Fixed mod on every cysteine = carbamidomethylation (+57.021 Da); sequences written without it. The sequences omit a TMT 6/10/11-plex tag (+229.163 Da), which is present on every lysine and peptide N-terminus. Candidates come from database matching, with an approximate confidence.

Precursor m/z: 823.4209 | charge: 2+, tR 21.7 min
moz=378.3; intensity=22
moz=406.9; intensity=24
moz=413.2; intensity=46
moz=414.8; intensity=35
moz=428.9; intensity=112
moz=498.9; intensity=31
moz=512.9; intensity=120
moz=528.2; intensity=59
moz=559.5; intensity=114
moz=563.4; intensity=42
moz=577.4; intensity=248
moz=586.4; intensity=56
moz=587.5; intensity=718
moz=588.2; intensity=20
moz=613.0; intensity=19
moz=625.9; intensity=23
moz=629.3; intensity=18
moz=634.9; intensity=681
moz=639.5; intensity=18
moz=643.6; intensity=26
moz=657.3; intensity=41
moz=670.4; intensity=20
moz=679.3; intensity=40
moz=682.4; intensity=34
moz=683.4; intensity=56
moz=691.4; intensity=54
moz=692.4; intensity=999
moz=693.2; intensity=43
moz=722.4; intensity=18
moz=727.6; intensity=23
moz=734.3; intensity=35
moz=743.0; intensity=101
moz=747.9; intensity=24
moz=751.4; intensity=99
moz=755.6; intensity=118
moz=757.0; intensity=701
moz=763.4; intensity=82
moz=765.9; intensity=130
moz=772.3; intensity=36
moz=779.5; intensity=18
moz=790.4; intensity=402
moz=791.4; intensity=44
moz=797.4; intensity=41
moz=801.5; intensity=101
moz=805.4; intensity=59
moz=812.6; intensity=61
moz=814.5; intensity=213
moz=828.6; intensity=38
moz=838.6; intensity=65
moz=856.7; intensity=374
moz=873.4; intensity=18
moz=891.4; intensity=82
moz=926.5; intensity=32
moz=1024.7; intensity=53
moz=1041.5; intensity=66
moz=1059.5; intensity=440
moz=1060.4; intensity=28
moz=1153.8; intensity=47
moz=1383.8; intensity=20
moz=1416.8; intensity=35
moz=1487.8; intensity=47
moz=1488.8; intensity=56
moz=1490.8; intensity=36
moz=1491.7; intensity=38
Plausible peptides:
1. KPATPAEDDED - 99%
PTMs: only the fixed ones
Chemical formula: C64[13C]8H114N14[15N]2O27
Explained intensity: 76%
Backbone bonds with an ion: 8 of 10
From protein: Elongation factor 1-delta (EEF1D, P29692)
Location: 144-154
Species: Homo sapiens
Neutral mass: 1644.827 Da
Specificity: one end was not made by the enzyme
Residues whose order the peaks leave open: P2-A3, P5-A6
Matched peaks: 378.3 = y(3), 512.9 = b(6) 2+, 559.5 = a(1), 577.4 = b(7) 2+, 587.5 = b(1), 634.9 = b(8) 2+, 692.4 = b(9) 2+, 727.6 = a(3), 755.6 = b(3), 757.0 = b(10) 2+, 772.3 = y(7)-H2O, 790.4 = y(7), 791.4 = y(7) isotope, 814.5 = precursor-H2O 2+, 828.6 = a(4), 838.6 = b(4)-H2O, 856.7 = b(4), 873.4 = y(8)-H2O, 891.4 = y(8), 1024.7 = b(6), 1041.5 = y(10)-H2O, 1059.5 = y(10), 1060.4 = y(10) isotope, 1153.8 = b(7), 1383.8 = b(9)

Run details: Species: Homo sapiens. Experimental condition: run type: fraction series; strain: Jurkat; material: cells; health: T-cell acute lymphoblastic leukemia cell line; time: 4 hours; tmt channels: vehicle (DMSO) x3, ALV1 1 µM, ALV2 1 µM; fraction: 11. The enzyme used for digestion was trypsin. MS/MS on Orbitrap Fusion Lumos, fragmentation by CID. Fragment m/z values are accurate only to about 0.5.